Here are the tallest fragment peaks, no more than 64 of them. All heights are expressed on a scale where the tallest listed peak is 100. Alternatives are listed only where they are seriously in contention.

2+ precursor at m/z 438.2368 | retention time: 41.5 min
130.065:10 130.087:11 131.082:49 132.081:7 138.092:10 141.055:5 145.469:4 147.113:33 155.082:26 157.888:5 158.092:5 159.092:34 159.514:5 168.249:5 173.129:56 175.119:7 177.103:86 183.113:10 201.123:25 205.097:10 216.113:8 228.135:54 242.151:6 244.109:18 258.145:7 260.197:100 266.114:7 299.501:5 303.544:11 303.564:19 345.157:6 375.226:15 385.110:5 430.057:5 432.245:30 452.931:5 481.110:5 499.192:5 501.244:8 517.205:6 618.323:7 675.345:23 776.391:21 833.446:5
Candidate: VQLC(cam)DLK (low)
Precursor neutral mass: 874.459 Da
Explained peaks: {"y1-NH3": 130.087, "y1": 147.113, "b2": 228.135, "y2": 260.197, "y3": 375.226, "b4": 501.244, "int QLC(cam)D": 517.205, "y6": 776.391}

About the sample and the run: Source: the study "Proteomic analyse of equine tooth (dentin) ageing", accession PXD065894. The biological source of the sample is Equus caballus. The sample: material: dentin. The sample was digested using trypsin. Mass spectrometer used: Q Exactive HF.